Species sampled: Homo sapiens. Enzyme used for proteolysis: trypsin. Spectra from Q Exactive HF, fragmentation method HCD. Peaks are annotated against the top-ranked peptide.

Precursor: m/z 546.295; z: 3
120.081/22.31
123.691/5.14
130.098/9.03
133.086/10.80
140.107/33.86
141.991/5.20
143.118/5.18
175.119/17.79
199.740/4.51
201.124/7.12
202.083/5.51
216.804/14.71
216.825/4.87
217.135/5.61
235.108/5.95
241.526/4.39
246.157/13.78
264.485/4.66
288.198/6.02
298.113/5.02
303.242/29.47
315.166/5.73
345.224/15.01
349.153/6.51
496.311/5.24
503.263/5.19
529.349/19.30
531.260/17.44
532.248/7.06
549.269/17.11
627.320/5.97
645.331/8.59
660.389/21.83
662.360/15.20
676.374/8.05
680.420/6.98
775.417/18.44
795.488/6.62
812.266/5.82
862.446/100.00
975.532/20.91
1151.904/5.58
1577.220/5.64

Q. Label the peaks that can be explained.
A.
175.119 y1
246.157 y2
345.224 y3
529.349 y4
660.389 y5
775.417 y6
862.446 y7
975.532 y8
201.124 b2
549.269 b5
662.360 b6
531.260 b5-H2O
532.248 b5-NH3
645.331 b6-NH3
202.083 internal SN
235.108 internal SF
315.166 internal SNI
349.153 internal FSN
120.081 immonium F

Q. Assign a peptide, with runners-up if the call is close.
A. ISFSNIISDMK[+56.0262]VAR (0.90)

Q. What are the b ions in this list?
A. b2, b5 and b6.

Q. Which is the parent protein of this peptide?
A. Small ribosomal subunit protein mS31 (MRPS31, Q92665), residues 199 to 212.

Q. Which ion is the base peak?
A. At m/z 862.446: y7, corresponding to the last 7 residues (SDMKVAR), charge 1+.